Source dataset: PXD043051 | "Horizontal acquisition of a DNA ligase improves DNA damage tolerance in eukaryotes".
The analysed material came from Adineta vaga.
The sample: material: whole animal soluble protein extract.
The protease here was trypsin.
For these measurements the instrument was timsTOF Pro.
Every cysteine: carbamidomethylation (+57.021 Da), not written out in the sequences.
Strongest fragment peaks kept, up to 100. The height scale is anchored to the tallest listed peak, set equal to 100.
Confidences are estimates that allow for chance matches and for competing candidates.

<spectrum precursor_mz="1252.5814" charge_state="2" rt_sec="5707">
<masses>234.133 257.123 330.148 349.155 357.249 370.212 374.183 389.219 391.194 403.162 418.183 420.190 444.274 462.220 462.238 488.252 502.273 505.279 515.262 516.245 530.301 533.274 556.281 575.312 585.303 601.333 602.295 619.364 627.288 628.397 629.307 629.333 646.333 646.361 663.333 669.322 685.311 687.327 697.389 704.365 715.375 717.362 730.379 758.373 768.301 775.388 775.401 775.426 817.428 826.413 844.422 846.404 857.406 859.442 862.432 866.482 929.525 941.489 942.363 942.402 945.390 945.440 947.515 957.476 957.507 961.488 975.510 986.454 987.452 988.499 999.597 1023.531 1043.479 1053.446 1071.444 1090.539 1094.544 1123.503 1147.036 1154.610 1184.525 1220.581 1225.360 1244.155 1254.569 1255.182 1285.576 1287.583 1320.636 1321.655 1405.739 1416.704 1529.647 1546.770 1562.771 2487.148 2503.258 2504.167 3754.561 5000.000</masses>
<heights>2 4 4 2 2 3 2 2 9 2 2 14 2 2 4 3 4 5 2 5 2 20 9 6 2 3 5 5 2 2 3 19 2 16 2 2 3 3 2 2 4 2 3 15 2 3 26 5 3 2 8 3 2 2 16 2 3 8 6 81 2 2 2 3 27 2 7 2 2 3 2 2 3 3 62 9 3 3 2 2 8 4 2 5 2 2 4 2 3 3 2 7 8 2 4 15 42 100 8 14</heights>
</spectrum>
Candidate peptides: {"AANYLLESIDETIEPCEDFFK": "near certain, 99%"}
Chemical formula: C112H166N24O39S; Theoretical neutral mass: 2503.1465 Da; Error: +0.7 ppm; Share of listed intensity explained: 65%; Order taken from the database: A1-N3, P15-C16, D18-K21
Peak labels: 257.123 b3 | 403.162 b4-NH3 | 420.190 b4 | 462.238 ANYL internal | 505.279 a5 | 515.262 b5-H2O | 516.245 b5-NH3 | 533.274 b5 | 556.281 y4 | 629.333 b6-NH3 | 646.361 b6 | 685.311 y5 | 758.373 b7-NH3 | 775.401 b7 | 844.422 b8-H2O | 862.432 b8 | 942.402 y7 | 947.515 a9 | 957.507 b9-H2O | 975.510 b9 | 986.454 y16²⁺ | 1053.446 y8-H2O | 1071.444 y8 | 1090.539 b10 | 1184.525 y9 | 1285.576 y10 | 1320.636 b12 | 1416.704 b13-NH3 | 1529.647 y12 | 1562.771 b14 | 2504.167 parent